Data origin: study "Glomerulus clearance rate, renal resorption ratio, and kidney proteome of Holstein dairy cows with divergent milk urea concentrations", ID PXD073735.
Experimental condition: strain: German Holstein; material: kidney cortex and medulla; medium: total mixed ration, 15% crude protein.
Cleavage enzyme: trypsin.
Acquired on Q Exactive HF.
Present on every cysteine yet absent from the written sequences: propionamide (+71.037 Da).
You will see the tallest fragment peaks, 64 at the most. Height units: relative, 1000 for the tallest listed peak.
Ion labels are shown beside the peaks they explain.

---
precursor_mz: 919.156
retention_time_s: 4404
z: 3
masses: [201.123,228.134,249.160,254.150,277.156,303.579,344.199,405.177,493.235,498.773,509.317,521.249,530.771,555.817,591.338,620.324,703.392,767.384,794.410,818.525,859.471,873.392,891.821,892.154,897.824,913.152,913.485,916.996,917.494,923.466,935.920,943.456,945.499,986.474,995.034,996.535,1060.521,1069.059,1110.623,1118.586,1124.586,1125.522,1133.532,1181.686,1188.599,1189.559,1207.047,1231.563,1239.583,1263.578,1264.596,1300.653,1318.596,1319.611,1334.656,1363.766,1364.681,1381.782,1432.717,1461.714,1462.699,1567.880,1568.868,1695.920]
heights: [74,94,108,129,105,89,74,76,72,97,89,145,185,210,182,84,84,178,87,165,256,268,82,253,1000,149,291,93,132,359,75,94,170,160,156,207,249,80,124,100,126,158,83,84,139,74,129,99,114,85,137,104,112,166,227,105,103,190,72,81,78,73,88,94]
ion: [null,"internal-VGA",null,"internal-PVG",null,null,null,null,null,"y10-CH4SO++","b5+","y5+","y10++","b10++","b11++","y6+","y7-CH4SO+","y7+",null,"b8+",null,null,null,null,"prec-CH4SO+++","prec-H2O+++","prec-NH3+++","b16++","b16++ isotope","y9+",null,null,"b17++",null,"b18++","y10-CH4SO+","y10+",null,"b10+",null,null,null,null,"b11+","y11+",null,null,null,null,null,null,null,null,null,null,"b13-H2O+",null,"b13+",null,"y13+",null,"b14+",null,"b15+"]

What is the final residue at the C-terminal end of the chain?
R = arginine.

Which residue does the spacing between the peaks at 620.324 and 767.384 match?
Peak-to-peak difference 147.060; matches phenylalanine (F), residue mass 147.068.

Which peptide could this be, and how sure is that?
RPVGVPLVYEALSWQHGVFVGAAM[Oxidation]R [secure]
Likely also present: TVGM[Oxidation]LSNMIAFYDMAR (2+), giving b2+ 201.123, b4+ 405.177, y7+ 873.392, y8+ 986.474, y10+ 1231.563, y11+ 1318.596